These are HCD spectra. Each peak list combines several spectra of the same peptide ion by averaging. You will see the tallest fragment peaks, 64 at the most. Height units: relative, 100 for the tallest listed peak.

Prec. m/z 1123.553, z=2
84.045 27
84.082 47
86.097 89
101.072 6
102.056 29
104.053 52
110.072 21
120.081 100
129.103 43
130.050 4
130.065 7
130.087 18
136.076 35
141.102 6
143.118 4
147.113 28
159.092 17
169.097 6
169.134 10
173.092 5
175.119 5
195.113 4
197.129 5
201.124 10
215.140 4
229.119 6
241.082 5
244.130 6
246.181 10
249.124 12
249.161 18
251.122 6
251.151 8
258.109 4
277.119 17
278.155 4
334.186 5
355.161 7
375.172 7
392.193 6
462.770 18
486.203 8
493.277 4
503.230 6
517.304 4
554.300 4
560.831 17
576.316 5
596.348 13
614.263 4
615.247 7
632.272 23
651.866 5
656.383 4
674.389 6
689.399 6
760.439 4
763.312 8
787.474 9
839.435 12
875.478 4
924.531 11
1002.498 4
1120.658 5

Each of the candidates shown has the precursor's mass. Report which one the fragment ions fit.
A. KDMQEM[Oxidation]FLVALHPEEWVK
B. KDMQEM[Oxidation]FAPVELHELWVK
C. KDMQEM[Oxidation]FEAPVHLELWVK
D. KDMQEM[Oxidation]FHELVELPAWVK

C, i.e. KDMQEM[Oxidation]FEAPVHLELWVK. Match counts for b and y ions: 6 for A, 8 for B, 12 for C and 6 for D.

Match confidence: very strong
Matched peaks: {"147.113": "y1", "246.181": "y2", "674.389": "y5", "787.474": "y6", "924.531": "y7", "1120.658": "y9", "560.831": "y9²⁺", "596.348": "y10²⁺", "244.130": "b2", "375.172": "b3", "503.230": "b4", "632.272": "b5", "129.103": "y1-H2O", "130.087": "y1-NH3", "656.383": "y5-H2O", "651.866": "y11-H2O²⁺", "486.203": "b4-NH3", "614.263": "b5-H2O", "615.247": "b5-NH3", "141.102": "int(AP-CO)", "169.097": "int(AP)", "169.134": "int(PV-CO)", "197.129": "int(PV)", "249.124": "int(FE-CO)", "251.151": "int(HL)", "258.109": "int(QE)", "277.119": "int(FE)", "334.186": "int(PVH)", "493.277": "int(HLEL)", "576.316": "int(PVHLE)", "689.399": "int(PVHLEL)", "84.045": "imm. E-H2O", "84.082": "imm. K-NH3", "86.097": "imm. L/I", "101.072": "imm. Q", "102.056": "imm. E", "104.053": "imm. M", "110.072": "imm. H", "120.081": "imm. F", "159.092": "imm. W"}